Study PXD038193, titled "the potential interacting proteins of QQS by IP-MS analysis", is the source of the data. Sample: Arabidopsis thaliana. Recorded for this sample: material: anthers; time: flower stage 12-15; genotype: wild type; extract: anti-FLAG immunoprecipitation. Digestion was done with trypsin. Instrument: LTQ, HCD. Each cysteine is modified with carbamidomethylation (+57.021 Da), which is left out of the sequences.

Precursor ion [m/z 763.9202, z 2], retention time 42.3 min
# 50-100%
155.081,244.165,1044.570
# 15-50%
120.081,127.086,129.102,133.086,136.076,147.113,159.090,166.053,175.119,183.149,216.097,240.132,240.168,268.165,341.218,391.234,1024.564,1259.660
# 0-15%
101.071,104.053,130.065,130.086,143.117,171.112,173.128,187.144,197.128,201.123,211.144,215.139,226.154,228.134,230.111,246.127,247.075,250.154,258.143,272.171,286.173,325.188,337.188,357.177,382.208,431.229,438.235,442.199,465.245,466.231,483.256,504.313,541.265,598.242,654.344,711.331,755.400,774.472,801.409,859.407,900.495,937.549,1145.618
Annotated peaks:
mz,ion
147.113,y1 +K
244.165,y2 +P
391.234,y3 +F
504.313,y4 +L
1044.570,y9
1145.618,y10 +T
1259.660,y11 +N
155.081,b2 +GP
268.165,b3 +I
382.208,b4 +N
483.256,b5 +T
129.102,y1-H2O
130.086,y1-NH3
226.154,y2-H2O
250.154,b3-H2O
465.245,b5-H2O
466.231,b5-NH3
127.086,a2
240.168,a3
755.400,p-NH3^2+
183.149,int(PI-CO)
211.144,int(PI)
216.097,int(NT)
228.134,int(IN)
325.188,int(PIN)
357.177,int(NEL)
541.265,int(PSNEL)
654.344,int(PSNELL)
120.081,immonium F
Assignment: GPINTPSNELLFPK (probable)
Molecular formula: C70H111N17O21
Theoretical neutral mass: 1525.8140 Da
Error: +7.7 ppm
Intensity explained: 61%
Bonds covered: 8 of 13
Precursor neutral mass: 1525.826 Da
Residues whose order the peaks leave open: G1-P2, P6-L10